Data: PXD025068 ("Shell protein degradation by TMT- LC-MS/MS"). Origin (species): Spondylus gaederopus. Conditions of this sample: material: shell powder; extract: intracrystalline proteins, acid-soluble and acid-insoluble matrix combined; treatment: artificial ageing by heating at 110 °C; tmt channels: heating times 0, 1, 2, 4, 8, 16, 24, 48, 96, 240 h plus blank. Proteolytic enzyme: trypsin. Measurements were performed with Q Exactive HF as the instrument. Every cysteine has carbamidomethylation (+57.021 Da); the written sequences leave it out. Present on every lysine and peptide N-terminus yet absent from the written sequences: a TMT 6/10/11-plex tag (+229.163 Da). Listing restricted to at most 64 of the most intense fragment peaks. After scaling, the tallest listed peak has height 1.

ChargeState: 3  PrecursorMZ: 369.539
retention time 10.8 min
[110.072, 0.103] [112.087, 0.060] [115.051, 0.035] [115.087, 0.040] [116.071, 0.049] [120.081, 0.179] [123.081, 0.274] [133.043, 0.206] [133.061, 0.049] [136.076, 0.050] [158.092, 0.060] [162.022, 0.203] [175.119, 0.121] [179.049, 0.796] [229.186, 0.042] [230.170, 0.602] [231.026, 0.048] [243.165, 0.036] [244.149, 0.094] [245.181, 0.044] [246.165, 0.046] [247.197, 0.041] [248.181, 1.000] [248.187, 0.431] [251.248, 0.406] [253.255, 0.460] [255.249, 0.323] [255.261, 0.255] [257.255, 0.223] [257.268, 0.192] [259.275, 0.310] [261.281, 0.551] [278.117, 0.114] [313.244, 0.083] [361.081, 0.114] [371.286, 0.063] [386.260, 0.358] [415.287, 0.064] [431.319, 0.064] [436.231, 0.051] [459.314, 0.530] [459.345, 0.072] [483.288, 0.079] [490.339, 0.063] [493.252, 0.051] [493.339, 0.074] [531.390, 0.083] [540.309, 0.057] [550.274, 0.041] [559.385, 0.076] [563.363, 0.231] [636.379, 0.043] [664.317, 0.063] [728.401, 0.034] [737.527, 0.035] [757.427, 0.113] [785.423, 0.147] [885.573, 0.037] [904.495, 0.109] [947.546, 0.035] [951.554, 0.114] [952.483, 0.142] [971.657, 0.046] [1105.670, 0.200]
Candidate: GRGGGGGGFR
Confidence: fairly confident, 90%
Modified residues: only the fixed ones; Explained intensity: 15%; Backbone bonds with an ion: 7 of 9; Source protein: Keratin, type II cytoskeletal 2 epidermal (KRT2, P35908); Measured neutral mass: 1105.595 Da; Order not shown by the fragments: G1-R2
Matched peaks:
[110.072, 0.103][?] [112.087, 0.060][imm(R-NH3)] [115.051, 0.035][?] [115.087, 0.040][?] [116.071, 0.049][?] [120.081, 0.179][imm(F)] [123.081, 0.274][?] [133.043, 0.206][?] [133.061, 0.049][?] [136.076, 0.050][?] [158.092, 0.060][y1-NH3] [162.022, 0.203][?] [175.119, 0.121][y1] [179.049, 0.796][?] [229.186, 0.042][?] [230.170, 0.602][whole tag] [231.026, 0.048][?] [243.165, 0.036][?] [244.149, 0.094][?] [245.181, 0.044][?] [246.165, 0.046][?] [247.197, 0.041][?] [248.181, 1.000][?] [248.187, 0.431][?] [251.248, 0.406][?] [253.255, 0.460][?] [255.249, 0.323][?] [255.261, 0.255][?] [257.255, 0.223][?] [257.268, 0.192][?] [259.275, 0.310][?] [261.281, 0.551][?] [278.117, 0.114][?] [313.244, 0.083][?] [361.081, 0.114][?] [371.286, 0.063][?] [386.260, 0.358][?] [415.287, 0.064][?] [431.319, 0.064][?] [436.231, 0.051][y4] [459.314, 0.530][?] [459.345, 0.072][?] [483.288, 0.079][b3-NH3] [490.339, 0.063][?] [493.252, 0.051][y5] [493.339, 0.074][?] [531.390, 0.083][?] [540.309, 0.057][b4-NH3] [550.274, 0.041][y6] [559.385, 0.076][?] [563.363, 0.231][?] [636.379, 0.043][?] [664.317, 0.063][y8] [728.401, 0.034][b7] [737.527, 0.035][?] [757.427, 0.113][a8] [785.423, 0.147][b8] [885.573, 0.037][?] [904.495, 0.109][?] [947.546, 0.035][?] [951.554, 0.114][?] [952.483, 0.142][?] [971.657, 0.046][?] [1105.670, 0.200][?]